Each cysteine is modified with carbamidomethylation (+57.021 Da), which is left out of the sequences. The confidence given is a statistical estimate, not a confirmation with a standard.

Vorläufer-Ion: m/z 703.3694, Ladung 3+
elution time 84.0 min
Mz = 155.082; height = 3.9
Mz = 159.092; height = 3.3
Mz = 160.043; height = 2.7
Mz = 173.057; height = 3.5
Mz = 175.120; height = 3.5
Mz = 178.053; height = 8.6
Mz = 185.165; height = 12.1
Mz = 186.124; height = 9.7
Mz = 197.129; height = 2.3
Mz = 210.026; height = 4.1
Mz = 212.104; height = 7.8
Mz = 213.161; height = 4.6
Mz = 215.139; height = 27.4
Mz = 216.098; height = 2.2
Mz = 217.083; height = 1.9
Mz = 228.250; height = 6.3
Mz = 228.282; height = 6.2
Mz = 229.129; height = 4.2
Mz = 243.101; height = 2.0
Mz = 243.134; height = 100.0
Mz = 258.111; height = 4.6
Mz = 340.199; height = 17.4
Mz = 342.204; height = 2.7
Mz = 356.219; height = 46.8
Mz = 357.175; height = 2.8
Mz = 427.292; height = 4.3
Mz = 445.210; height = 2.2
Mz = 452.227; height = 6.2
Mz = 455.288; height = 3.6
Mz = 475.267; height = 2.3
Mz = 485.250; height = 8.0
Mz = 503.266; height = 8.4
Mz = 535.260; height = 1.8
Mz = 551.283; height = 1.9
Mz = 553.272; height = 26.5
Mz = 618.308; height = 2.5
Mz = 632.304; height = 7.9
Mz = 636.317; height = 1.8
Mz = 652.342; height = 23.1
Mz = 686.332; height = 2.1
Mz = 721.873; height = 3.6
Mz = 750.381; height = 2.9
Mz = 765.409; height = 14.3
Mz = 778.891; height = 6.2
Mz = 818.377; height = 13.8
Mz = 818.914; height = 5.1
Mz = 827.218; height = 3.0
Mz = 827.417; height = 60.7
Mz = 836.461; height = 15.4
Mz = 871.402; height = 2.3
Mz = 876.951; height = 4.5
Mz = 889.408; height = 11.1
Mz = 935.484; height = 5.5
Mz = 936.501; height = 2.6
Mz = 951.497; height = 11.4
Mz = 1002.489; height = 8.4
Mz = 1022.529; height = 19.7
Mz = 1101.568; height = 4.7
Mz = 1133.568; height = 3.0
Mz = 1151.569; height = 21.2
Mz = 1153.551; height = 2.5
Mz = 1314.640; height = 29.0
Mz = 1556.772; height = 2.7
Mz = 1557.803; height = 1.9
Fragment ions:
243.13,b(2)
827.42,y(15)++
356.22,b(3)
1314.64,y(11)
215.14,a(2)
553.27,y(4)
652.34,y(5)
1151.57,y(10)
1022.53,y(9)
340.20,internal PGGK
836.46,y(7)
185.17,internal LV-CO
951.50,y(8)
186.12,internal GK
503.27,internal PGGKY
632.30,internal PGGKYE
212.10,internal PGG
452.23,y(3)
778.89,y(14)++
258.11,internal ADA
213.16,internal LV
876.95,y(16)++
427.29,a(4)
155.08,internal PG
455.29,b(4)
721.87,y(12)++
175.12,y(1)
1133.57,y(10)-H2O
750.38,y(13)++
342.20,internal ELV
1556.77,y(14)
197.13,internal VP
535.26,y(4)-H2O
Match: LELVPGGKYEADALVTYNR
Probability correct: 90%
Formula: C95H150N24O30; Mass error: -4.1 ppm; Intensity explained: 78%; Bonds covered: 15 of 18; Residues the ladder does not order: L1-E2, A13-L14, Y17-N18

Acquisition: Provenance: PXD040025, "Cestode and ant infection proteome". The analysed material came from Temnothorax nylanderi. Digestion: trypsin. Measured on Q Exactive HF (HCD).